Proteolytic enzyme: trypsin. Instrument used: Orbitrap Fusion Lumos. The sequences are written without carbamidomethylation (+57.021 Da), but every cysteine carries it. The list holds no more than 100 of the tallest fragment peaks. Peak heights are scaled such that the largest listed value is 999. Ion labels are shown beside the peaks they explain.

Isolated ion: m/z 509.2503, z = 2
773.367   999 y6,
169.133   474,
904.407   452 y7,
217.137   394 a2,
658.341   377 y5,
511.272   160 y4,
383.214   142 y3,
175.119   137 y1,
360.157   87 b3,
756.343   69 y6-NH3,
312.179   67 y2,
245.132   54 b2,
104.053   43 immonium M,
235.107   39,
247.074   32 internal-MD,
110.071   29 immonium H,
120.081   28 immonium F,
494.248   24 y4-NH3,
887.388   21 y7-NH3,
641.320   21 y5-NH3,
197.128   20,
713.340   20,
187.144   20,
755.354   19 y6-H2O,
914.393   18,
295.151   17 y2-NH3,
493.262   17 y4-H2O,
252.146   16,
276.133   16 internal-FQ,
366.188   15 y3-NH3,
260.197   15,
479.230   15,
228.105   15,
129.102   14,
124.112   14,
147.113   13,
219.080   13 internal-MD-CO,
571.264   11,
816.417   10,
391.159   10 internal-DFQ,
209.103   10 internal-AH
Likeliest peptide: LMDFQAHR
Match confidence: very high, 99%
Mass error: -0.1 ppm | Neutral mass: 1016.486 Da | Order not fixed by the main ion series: none